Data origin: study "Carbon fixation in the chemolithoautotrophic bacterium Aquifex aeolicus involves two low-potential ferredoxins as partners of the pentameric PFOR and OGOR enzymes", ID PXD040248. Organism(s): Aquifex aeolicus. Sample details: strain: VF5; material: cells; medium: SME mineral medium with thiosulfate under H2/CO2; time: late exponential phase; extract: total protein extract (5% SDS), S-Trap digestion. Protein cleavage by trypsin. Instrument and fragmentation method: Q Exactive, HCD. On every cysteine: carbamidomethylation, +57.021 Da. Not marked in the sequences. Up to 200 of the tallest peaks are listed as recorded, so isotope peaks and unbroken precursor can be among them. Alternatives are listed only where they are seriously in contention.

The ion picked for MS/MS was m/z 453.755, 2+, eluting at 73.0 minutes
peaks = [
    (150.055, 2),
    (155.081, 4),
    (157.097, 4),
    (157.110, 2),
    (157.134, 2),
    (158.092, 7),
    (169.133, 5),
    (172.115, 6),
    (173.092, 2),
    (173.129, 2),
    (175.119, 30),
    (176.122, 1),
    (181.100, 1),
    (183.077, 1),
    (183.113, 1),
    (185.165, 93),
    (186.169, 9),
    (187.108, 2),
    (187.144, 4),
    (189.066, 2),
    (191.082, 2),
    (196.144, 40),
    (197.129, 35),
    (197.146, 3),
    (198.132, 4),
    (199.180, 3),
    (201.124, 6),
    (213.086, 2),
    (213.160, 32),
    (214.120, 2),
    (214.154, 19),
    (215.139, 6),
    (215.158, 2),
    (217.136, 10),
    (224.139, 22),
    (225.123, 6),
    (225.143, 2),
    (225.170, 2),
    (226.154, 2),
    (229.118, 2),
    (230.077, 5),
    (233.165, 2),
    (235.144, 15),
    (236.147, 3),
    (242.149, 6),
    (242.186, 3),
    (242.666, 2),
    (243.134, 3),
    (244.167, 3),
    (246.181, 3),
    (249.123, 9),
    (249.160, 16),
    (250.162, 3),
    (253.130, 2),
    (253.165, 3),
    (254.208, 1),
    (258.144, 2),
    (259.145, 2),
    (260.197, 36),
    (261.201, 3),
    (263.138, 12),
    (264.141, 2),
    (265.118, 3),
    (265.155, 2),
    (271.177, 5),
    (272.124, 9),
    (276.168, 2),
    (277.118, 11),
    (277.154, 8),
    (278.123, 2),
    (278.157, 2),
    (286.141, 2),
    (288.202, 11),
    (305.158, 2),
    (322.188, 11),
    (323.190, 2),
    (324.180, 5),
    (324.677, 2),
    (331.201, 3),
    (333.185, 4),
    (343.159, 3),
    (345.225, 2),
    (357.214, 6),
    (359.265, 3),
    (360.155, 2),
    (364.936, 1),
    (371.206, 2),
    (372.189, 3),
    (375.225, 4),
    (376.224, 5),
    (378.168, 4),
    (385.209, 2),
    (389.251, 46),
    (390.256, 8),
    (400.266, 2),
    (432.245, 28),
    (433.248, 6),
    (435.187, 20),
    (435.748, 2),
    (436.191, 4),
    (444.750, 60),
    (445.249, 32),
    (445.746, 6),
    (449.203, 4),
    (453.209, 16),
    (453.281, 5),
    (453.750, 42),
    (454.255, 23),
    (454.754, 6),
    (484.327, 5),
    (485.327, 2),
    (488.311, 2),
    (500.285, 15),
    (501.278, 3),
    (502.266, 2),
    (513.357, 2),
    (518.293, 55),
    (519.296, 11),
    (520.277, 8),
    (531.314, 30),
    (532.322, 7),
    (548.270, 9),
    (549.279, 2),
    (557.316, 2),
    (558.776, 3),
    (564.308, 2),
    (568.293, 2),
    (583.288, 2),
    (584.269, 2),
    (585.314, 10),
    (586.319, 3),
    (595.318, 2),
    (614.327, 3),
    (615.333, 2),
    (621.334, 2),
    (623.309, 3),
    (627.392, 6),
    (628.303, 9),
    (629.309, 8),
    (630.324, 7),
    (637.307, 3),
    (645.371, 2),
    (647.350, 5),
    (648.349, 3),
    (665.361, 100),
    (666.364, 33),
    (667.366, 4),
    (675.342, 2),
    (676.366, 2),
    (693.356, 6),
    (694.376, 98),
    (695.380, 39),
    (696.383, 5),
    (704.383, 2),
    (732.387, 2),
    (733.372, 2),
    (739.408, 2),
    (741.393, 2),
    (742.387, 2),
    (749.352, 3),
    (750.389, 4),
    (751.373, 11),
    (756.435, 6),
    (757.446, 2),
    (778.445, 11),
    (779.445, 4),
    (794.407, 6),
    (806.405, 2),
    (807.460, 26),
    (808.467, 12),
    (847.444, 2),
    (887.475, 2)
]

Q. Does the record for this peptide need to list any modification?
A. No modifications to list.

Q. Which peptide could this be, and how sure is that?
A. QLFETIR
Probability correct: 0.99

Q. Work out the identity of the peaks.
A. {"157.110": "y1-H2O", "158.092": "y1-NH3", "175.119": "y1", "176.122": "y1 iso1", "214.154": "a2", "215.158": "a2 iso1", "224.139": "b2-H2O", "225.123": "b2-NH3", "225.143": "b2-H2O iso1", "242.149": "b2", "271.177": "y2-NH3", "288.202": "y2", "324.180": "y5-H2O^2+", "333.185": "y5^2+", "360.155": "int. FET-H2O", "371.206": "b3-H2O", "372.189": "b3-NH3", "378.168": "int. FET", "389.251": "y3", "390.256": "y3 iso1", "444.750": "p-H2O^2+", "445.249": "p-H2O^2+ iso1", "500.285": "y4-H2O", "518.293": "y4", "519.296": "y4 iso1", "647.350": "y5-H2O", "648.349": "y5-H2O iso1", "665.361": "y5", "666.364": "y5 iso1", "667.366": "y5 iso2", "732.387": "b6", "778.445": "y6", "779.445": "y6 iso1"}

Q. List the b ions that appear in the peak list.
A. b2 and b6.